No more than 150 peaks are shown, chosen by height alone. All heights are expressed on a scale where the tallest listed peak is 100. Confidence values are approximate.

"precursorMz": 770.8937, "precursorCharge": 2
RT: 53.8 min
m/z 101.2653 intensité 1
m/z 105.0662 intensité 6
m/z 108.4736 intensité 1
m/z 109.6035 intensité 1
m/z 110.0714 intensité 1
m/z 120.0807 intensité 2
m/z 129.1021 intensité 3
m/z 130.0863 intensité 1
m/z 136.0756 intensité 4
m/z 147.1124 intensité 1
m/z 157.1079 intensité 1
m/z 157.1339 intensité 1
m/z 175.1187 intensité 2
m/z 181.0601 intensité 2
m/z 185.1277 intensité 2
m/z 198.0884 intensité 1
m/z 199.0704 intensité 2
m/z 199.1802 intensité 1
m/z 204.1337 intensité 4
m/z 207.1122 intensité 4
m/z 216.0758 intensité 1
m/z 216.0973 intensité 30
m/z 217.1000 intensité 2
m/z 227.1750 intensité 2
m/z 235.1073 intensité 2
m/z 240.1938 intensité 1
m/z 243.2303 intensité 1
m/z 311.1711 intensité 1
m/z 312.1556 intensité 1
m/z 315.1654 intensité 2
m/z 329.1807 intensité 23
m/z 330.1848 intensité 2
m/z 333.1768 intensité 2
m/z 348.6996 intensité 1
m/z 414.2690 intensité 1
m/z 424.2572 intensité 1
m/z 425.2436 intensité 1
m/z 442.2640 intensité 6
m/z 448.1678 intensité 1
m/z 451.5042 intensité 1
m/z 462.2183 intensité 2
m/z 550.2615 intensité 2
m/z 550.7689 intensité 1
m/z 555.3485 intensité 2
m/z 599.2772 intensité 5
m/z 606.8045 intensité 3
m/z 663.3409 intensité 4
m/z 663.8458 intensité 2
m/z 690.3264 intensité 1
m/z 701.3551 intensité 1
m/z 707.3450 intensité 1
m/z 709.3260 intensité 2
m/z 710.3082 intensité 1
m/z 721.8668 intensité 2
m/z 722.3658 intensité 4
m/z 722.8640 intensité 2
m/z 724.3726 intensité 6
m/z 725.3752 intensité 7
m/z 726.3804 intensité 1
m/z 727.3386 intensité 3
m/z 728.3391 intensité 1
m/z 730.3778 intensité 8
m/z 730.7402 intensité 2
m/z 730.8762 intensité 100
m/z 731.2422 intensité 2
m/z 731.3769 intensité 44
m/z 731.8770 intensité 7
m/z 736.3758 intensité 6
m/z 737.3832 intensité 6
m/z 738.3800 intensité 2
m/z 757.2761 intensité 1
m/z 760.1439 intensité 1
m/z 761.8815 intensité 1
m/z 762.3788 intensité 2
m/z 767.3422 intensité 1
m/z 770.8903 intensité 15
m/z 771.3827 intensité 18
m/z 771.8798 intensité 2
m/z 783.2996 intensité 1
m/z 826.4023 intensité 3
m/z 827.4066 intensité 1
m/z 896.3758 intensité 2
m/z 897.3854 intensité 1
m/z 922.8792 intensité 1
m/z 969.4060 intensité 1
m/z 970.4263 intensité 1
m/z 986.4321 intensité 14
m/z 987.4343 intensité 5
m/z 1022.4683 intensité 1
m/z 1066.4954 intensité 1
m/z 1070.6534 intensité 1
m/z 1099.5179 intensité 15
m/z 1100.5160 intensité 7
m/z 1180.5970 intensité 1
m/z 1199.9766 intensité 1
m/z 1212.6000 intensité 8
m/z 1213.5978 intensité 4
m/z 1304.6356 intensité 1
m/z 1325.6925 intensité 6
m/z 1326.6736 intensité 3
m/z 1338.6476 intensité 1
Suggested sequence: SQLLLC[Carbamidomethyl]VQHEEGK
Chance of being right: 99%
Chemical formula: C65H109N19O22S; Precursor error: +0.9 ppm; Share of listed intensity explained: 42%; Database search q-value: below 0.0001; Species: Marchantia polymorpha; Neutral mass: 1539.773 Da; Order not fixed by the main ion series: S1-Q2
What each peak is: 110.0714 -> immonium H | 129.1021 -> y(1)-H2O | 130.0863 -> y(1)-NH3 | 147.1124 -> y(1) | 198.0884 -> b(2)-H2O | 199.0704 -> b(2)-NH3 | 199.1802 -> int. LL-CO | 204.1337 -> y(2) | 216.0973 -> b(2) | 217.1000 -> b(2) M+1 | 227.1750 -> int. LL | 311.1711 -> b(3)-H2O | 312.1556 -> b(3)-NH3 | 315.1654 -> y(3)-H2O | 329.1807 -> b(3) | 330.1848 -> b(3) M+1 | 333.1768 -> y(3) | 414.2690 -> a(4) | 424.2572 -> b(4)-H2O | 442.2640 -> b(4) | 462.2183 -> y(4) | 550.2615 -> y(9)++ | 555.3485 -> b(5) | 599.2772 -> y(5) | 606.8045 -> y(10)++ | 663.3409 -> y(11)++ | 663.8458 -> y(11)++ M+1 | 709.3260 -> y(6)-H2O | 710.3082 -> y(6)-NH3 | 727.3386 -> y(6) | 728.3391 -> y(6) M+1 | 761.8815 -> parent-H2O++ | 762.3788 -> parent-NH3++ | 770.8903 -> parent++ | 826.4023 -> y(7) | 827.4066 -> y(7) M+1 | 969.4060 -> y(8)-NH3 | 986.4321 -> y(8) | 987.4343 -> y(8) M+1 | 1099.5179 -> y(9) | 1100.5160 -> y(9) M+1 | 1212.6000 -> y(10) | 1213.5978 -> y(10) M+1 | 1325.6925 -> y(11)

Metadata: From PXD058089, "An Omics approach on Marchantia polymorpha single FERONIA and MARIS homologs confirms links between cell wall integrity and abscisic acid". Sample organism: Marchantia polymorpha. The sample: run type: fraction series; material: thallus with rhizoids; pooled conditions: Tak-1, Tak-2, Mpfer-1, Mpmri-1; extract: strong cation exchange fractionation; fraction: SCX fraction 8. For digestion, trypsin was used. Measured on Q Exactive Plus (HCD).